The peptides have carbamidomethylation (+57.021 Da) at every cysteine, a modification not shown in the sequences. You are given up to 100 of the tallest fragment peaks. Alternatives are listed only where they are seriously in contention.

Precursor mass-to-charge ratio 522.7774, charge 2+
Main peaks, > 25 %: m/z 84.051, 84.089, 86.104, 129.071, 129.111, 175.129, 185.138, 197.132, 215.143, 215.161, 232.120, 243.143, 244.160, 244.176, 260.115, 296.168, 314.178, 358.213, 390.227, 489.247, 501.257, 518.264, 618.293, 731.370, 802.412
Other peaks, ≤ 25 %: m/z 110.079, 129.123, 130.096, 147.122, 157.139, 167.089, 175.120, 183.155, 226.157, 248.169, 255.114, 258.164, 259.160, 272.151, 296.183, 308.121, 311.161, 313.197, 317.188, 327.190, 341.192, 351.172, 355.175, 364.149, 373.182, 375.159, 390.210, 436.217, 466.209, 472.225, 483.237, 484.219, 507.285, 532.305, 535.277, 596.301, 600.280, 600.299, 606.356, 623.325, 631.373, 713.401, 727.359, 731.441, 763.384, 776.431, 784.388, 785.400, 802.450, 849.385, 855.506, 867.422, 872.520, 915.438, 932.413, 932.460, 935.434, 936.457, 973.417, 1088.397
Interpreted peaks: {"y2 +PK": 244.160, "y3 +N": 358.213, "y4 +M": 489.247, "y5 +E": 618.293, "y6 +L": 731.370, "y7 +A": 802.412, "b2 +EI": 243.143, "b3 +A": 314.178, "y2-H2O": 226.157, "y3-NH3": 341.192, "y4-NH3": 472.225, "y5-H2O": 600.280, "y7-H2O": 784.388, "y7-NH3": 785.400, "b3-H2O": 296.168, "a2": 215.143}
Leading candidate: EIALEMNPK (confident, 99%)
Theoretical neutral mass: 1043.5321 Da
Mass error: +7.8 ppm
Residues whose order the peaks leave open: E1-I2, P8-K9

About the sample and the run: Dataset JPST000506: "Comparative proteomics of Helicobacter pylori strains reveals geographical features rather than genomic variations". Recorded for this sample: organism: Helicobacter pylori. The digesting enzyme was trypsin.